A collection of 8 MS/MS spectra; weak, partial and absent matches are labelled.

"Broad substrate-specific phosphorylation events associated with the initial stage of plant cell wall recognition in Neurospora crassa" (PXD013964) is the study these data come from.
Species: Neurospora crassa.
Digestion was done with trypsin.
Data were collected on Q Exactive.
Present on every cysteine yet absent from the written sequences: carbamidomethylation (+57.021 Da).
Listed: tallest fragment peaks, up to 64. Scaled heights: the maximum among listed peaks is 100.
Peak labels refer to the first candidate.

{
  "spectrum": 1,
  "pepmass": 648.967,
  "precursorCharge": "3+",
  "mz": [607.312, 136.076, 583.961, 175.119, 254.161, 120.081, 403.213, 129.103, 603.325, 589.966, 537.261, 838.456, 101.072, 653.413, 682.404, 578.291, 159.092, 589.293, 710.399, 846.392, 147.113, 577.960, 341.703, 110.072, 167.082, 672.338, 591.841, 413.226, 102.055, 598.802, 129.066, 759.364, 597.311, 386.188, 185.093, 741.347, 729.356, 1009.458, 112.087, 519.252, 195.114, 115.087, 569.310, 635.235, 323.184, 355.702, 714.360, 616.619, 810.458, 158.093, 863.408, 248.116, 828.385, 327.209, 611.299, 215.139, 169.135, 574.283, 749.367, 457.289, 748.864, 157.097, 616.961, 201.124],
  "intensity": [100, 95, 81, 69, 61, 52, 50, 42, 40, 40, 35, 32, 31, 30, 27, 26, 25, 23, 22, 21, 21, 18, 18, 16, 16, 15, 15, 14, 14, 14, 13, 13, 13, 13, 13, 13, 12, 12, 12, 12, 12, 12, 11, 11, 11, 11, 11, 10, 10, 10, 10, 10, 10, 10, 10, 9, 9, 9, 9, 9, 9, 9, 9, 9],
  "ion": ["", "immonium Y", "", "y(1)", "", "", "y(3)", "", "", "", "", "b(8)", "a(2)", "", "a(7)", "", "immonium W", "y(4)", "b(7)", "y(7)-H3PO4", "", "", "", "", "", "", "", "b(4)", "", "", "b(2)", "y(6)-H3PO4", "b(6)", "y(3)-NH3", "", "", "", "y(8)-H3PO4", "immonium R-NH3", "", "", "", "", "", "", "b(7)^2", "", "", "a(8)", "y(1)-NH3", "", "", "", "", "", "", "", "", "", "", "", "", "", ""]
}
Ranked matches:
#1 AGQRPSLQYSST[Phospho]WPMR (confidence 0.60)
#2 AGQRPSLQYSS[Phospho]TWPMR (confidence 0.30)
Positional isomers that this scan does not fully resolve.
Observed mass: 1943.879 Da

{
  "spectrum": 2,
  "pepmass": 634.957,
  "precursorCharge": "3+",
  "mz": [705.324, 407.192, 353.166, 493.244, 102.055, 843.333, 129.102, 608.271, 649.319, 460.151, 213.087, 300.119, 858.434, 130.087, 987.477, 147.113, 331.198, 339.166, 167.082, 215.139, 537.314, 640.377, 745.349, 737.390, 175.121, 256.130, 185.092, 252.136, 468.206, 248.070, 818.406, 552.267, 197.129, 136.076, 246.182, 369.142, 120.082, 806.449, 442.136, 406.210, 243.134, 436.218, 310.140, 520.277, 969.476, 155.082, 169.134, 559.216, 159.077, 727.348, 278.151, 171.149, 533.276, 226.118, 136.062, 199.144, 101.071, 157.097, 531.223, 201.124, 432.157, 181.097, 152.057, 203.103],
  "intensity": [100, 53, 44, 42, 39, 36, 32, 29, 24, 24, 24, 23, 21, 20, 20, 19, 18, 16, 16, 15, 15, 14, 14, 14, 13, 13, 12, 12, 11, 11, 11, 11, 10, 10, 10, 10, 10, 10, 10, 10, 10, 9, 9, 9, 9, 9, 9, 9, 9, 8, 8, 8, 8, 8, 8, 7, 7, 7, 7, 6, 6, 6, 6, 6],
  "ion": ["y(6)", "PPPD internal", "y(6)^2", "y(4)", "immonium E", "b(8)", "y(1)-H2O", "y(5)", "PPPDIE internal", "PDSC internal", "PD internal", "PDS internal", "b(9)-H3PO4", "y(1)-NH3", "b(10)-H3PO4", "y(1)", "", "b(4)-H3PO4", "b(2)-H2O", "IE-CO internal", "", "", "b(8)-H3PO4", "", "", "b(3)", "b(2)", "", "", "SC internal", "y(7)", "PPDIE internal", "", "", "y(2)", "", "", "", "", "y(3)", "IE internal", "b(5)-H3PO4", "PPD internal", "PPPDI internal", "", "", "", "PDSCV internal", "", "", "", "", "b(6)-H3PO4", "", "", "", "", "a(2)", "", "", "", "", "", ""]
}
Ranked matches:
#1 SPAT[Phospho]PPPDIELPDSCVK (confidence 0.90)
#2 S[Phospho]PATPPPDIELPDSCVK (confidence 0.10)
Positional isomers that this scan does not fully resolve.
Elemental formula: C79H128N19O31PS | Cleavages seen: 10 of 16 | Observed mass: 1901.849 Da

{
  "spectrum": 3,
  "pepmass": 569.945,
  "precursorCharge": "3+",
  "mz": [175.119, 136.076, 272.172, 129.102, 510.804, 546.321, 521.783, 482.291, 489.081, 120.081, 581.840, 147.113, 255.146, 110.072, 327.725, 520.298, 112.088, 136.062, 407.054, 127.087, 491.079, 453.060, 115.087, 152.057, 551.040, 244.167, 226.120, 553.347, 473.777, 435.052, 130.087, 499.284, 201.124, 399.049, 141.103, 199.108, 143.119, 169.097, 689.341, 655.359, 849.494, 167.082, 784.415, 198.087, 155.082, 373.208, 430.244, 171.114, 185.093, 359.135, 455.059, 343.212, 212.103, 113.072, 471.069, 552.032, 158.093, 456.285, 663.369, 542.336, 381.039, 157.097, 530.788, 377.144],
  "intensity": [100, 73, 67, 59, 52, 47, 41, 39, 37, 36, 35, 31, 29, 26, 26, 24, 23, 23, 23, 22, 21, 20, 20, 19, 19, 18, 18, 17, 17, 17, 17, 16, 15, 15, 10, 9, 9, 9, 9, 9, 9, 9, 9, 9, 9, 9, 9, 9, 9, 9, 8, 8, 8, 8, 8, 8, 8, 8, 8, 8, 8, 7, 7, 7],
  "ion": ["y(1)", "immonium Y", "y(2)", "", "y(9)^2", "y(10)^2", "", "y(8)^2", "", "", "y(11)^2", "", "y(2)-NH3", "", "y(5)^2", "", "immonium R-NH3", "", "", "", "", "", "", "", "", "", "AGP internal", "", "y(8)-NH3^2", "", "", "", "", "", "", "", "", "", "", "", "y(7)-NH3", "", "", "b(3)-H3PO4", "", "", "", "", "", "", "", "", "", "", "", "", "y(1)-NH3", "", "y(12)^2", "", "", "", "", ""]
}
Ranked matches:
#1 AS[Phospho]GSYAAGPPDILRPR (confidence 0.65)
#2 ASGS[Phospho]YAAGPPDILRPR (confidence 0.35)
Positional isomers that this scan does not fully resolve.
Observed mass: 1706.813 Da

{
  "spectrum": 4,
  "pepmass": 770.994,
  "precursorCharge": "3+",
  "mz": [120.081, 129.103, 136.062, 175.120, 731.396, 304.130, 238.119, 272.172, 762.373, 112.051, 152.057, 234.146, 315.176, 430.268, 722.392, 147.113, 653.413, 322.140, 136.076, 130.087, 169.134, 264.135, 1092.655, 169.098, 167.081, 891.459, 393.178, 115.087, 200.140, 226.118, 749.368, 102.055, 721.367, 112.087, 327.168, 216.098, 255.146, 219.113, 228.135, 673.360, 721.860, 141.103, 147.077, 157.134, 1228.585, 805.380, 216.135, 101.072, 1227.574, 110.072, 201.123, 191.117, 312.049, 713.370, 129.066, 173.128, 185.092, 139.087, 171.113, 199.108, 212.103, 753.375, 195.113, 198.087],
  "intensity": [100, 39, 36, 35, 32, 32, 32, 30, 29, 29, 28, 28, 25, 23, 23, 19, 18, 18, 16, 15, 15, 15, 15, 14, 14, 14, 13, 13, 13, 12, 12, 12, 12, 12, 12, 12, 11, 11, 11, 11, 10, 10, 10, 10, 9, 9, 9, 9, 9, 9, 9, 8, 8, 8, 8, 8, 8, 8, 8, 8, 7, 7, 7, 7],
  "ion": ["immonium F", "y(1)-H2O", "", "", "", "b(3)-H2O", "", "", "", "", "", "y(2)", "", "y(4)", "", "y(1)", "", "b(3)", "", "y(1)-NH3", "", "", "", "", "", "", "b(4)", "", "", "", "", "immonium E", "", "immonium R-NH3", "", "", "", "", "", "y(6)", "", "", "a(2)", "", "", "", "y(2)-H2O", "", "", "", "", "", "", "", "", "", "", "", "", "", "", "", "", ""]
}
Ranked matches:
#1 SSFAINTNPRS[Phospho]S[Phospho]TDNEPVSK (confidence 0.30)
#2 SSFAINTNPRSS[Phospho]T[Phospho]DNEPVSK (confidence 0.20)
#3 SSFAINTNPRS[Phospho]ST[Phospho]DNEPVSK (confidence 0.20)
#4 SSFAINT[Phospho]NPRSS[Phospho]TDNEPVSK (confidence 0.05)
#5 something unlisted (confidence 0.25)
Positional isomers that this scan does not fully resolve.
Observed mass: 2309.960 Da

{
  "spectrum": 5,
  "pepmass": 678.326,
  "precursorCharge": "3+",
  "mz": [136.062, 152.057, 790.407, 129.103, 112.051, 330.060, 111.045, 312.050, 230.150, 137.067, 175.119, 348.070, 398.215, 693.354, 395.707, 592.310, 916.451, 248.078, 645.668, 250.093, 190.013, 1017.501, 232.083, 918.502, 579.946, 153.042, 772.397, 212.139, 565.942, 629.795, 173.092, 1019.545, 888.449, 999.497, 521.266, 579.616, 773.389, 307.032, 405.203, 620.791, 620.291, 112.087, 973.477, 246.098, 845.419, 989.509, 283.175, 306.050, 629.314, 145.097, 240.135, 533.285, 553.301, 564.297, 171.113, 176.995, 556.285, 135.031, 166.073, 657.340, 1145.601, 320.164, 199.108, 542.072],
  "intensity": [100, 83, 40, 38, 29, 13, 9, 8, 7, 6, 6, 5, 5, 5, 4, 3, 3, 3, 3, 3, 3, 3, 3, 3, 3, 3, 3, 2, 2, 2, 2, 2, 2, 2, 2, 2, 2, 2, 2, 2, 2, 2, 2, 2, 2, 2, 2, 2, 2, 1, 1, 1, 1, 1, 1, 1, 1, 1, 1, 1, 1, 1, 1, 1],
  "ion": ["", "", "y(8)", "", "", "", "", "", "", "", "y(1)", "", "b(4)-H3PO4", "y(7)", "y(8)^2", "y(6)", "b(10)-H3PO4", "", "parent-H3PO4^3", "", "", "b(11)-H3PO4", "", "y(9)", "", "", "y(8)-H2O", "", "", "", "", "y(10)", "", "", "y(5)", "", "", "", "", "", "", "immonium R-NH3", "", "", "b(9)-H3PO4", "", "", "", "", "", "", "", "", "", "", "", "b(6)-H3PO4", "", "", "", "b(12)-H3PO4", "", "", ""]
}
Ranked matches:
#1 RS[Phospho]ATGTTSTATKPTASSATR (confidence 0.30)
#2 RSAT[Phospho]GTTSTATKPTASSATR (confidence 0.20)
#3 RSATGT[Phospho]TSTATKPTASSATR (confidence 0.15)
#4 RSATGTTS[Phospho]TATKPTASSATR (confidence 0.10)
#5 something unlisted (confidence 0.25)
Positional isomers that this scan does not fully resolve.
Observed mass: 2031.956 Da

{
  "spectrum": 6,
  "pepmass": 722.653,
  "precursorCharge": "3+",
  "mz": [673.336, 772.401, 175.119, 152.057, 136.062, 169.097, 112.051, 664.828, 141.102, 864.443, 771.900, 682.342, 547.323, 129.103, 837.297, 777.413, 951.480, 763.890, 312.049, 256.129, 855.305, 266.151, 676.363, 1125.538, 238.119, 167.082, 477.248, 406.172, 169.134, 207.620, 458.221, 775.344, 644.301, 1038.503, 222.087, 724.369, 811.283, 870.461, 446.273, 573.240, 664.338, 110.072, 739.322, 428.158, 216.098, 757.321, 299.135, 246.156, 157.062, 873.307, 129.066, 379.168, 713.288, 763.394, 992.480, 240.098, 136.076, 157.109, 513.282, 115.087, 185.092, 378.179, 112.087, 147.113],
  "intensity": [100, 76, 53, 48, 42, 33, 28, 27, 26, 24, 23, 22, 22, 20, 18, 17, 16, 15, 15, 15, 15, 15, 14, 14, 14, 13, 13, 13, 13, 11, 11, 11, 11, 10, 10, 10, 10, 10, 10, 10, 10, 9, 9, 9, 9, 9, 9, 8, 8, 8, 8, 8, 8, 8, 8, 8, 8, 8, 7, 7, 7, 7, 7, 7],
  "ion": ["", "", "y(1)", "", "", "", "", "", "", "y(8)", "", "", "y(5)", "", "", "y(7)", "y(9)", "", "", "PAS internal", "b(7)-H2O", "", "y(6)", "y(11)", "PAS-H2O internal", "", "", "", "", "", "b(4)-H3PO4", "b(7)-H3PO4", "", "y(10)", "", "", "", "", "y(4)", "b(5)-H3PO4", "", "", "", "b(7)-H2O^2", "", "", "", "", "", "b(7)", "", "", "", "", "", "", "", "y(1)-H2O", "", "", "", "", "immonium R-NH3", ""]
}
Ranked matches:
#1 RS[Phospho]MTDTTPASSSSTETSALR (confidence 0.50)
#2 RSMT[Phospho]DTTPASSSSTETSALR (confidence 0.35)
#3 RSMTDTT[Phospho]PASSSSTETSALR (confidence 0.10)
#4 RSMTDT[Phospho]TPASSSSTETSALR (confidence 0.05)
Positional isomers that this scan does not fully resolve.
Observed mass: 2164.937 Da

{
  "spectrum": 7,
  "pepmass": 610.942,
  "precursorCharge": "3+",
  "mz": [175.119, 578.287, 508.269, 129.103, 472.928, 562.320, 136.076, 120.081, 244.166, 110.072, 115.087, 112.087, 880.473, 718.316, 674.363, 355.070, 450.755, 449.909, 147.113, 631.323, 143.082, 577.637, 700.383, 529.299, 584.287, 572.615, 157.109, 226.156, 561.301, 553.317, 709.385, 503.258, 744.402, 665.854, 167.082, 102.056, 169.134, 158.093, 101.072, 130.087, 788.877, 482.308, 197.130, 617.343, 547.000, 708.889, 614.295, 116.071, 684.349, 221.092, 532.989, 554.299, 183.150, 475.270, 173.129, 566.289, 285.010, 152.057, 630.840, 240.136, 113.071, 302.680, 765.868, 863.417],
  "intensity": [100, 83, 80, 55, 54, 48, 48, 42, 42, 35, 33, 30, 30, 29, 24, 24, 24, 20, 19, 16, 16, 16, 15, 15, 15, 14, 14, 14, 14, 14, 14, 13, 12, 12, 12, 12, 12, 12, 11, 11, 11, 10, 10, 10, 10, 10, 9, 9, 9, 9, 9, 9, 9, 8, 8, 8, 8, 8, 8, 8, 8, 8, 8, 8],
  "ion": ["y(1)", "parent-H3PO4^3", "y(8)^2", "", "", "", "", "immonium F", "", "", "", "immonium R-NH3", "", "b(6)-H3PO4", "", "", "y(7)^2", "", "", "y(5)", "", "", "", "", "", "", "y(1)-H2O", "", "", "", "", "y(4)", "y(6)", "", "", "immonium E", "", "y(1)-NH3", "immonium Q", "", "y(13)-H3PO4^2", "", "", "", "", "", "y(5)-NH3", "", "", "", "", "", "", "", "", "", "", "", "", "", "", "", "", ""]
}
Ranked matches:
#1 RT[Phospho]FSEDDRIQAQER (confidence 0.50)
#2 RTFS[Phospho]EDDRIQAQER (confidence 0.45)
Positional isomers that this scan does not fully resolve.
Observed mass: 1829.804 Da

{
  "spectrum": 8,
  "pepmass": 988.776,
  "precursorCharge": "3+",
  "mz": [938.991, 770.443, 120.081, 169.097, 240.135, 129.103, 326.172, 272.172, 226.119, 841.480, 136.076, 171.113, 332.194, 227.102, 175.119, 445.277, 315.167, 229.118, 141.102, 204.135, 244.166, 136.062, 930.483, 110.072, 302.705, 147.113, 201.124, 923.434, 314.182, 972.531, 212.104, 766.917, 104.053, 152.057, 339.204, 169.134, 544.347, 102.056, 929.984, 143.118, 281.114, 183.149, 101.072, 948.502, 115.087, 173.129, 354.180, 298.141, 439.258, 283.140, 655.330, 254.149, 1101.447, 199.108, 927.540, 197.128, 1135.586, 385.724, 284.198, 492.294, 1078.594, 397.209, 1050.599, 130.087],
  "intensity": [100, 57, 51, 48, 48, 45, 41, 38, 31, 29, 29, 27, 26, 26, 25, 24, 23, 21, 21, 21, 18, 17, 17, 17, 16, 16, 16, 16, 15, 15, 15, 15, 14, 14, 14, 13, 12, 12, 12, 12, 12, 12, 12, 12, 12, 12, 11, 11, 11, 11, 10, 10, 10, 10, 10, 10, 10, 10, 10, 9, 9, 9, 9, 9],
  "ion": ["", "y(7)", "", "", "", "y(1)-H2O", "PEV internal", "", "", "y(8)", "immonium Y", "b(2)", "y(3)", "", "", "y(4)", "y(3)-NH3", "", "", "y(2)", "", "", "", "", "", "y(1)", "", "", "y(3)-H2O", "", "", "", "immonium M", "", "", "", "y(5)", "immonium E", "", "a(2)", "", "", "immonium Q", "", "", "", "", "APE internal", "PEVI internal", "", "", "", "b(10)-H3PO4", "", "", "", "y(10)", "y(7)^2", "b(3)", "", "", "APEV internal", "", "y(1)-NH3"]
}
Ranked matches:
#1 VAIES[Phospho]EECNSMLGTVEYMAPEVIQGK (confidence 0.75)
#2 VAIESEECNSMLGT[Phospho]VEYMAPEVIQGK (confidence 0.10)
Positional isomers that this scan does not fully resolve.
Observed mass: 2963.306 Da